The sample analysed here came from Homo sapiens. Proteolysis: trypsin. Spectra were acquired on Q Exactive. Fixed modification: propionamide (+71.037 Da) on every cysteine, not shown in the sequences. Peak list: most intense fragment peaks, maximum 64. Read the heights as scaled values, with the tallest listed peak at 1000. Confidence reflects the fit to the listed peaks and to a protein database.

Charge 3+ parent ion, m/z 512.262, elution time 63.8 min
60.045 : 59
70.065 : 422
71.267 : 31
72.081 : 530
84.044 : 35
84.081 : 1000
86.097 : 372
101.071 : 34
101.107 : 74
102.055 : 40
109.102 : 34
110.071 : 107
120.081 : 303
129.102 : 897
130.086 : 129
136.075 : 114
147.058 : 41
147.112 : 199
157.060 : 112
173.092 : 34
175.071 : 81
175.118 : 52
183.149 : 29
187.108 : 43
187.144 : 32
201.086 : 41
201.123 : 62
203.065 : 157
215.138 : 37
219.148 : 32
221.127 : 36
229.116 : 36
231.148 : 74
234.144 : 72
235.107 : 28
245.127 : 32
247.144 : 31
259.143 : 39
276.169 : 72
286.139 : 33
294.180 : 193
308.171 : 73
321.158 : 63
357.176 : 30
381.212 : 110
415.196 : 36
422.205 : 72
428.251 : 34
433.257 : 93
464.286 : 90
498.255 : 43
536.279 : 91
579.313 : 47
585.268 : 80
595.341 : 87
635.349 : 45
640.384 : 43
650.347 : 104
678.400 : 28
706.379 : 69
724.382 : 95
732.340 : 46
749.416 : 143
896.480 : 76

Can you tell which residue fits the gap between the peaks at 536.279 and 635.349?
For a gap of 99.070, the match is valine (V), with residue mass 99.068.

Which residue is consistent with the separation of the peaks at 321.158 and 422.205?
A gap of 101.047 fits threonine (T), residue mass 101.048.

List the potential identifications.
VAHVEVAPFYTCK (99%)

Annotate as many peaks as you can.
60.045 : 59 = unassigned
70.065 : 422 = immonium P
71.267 : 31 = unassigned
72.081 : 530 = immonium V
84.044 : 35 = immonium E-H2O
84.081 : 1000 = immonium K-NH3
86.097 : 372 = unassigned
101.071 : 34 = unassigned
101.107 : 74 = immonium K
102.055 : 40 = immonium E
109.102 : 34 = unassigned
110.071 : 107 = immonium H
120.081 : 303 = immonium F
129.102 : 897 = y1-H2O+
130.086 : 129 = y1-NH3+
136.075 : 114 = immonium Y
147.058 : 41 = unassigned
147.112 : 199 = y1+
157.060 : 112 = unassigned
173.092 : 34 = unassigned
175.071 : 81 = unassigned
175.118 : 52 = unassigned
183.149 : 29 = unassigned
187.108 : 43 = unassigned
187.144 : 32 = unassigned
201.086 : 41 = unassigned
201.123 : 62 = unassigned
203.065 : 157 = unassigned
215.138 : 37 = unassigned
219.148 : 32 = unassigned
221.127 : 36 = unassigned
229.116 : 36 = unassigned
231.148 : 74 = unassigned
234.144 : 72 = unassigned
235.107 : 28 = unassigned
245.127 : 32 = unassigned
247.144 : 31 = unassigned
259.143 : 39 = unassigned
276.169 : 72 = unassigned
286.139 : 33 = unassigned
294.180 : 193 = unassigned
308.171 : 73 = b3+
321.158 : 63 = y2+
357.176 : 30 = unassigned
381.212 : 110 = unassigned
415.196 : 36 = y6++
422.205 : 72 = y3+
428.251 : 34 = unassigned
433.257 : 93 = unassigned
464.286 : 90 = unassigned
498.255 : 43 = unassigned
536.279 : 91 = b5+
579.313 : 47 = unassigned
585.268 : 80 = y4+
595.341 : 87 = unassigned
635.349 : 45 = b6+
640.384 : 43 = unassigned
650.347 : 104 = unassigned
678.400 : 28 = unassigned
706.379 : 69 = b7+
724.382 : 95 = unassigned
732.340 : 46 = y5+
749.416 : 143 = unassigned
896.480 : 76 = unassigned
Likely interfering peptide: KFVADGIFK, 2+, precursor 512.79. Ions: b2+ at 276.17; y2+ at 294.18; y4+ at 464.29; y5+ at 579.31; y6+ at 650.35; y7+ at 749.42; y8+ at 896.48